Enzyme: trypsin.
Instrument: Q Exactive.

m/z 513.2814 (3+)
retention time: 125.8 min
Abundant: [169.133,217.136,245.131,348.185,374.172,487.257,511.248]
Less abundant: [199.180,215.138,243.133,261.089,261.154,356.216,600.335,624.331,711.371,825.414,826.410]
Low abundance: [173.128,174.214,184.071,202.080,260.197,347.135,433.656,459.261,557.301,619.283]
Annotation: none made
Candidates, best first: unidentified